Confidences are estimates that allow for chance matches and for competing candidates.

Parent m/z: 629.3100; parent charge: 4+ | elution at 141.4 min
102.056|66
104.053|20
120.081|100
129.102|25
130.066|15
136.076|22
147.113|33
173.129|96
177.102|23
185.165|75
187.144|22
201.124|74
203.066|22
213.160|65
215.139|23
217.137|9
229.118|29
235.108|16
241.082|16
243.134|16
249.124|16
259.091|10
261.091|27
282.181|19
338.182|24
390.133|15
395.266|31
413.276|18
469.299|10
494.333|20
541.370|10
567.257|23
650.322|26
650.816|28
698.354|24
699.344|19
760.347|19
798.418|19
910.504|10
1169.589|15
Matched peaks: 147.11 [y1]; 699.34 [y6]; 798.42 [y7]; 1169.59 [y10]; 650.82 [y11 2+]; 213.16 [b2]; 413.28 [b4]; 129.10 [y1-H2O]; 698.35 [y12-H2O 2+]; 395.27 [b4-H2O]; 494.33 [b5-H2O]; 185.17 [a2]; 390.13 [MEE internal]; 102.06 [imm(E)]; 104.05 [imm(M)]
Likeliest peptide: VLVTVEEDDTIMEELVDN[Deamidated]HGKK (prob. 90%)
Mods: deamidation on N18
Monoisotopic mass: 2513.2207 Da
Mass error: -3.9 ppm
Source protein: N-acetylneuraminate-9-phosphate synthase (NANS, Q9NR45)
Residues: 335-356
Protein's organism: Homo sapiens

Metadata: Organism(s): Homo sapiens. Conditions of this sample: strain: MCF7; material: cell line. Digestion of the proteins employed trypsin. Which fragmentation method? HCD.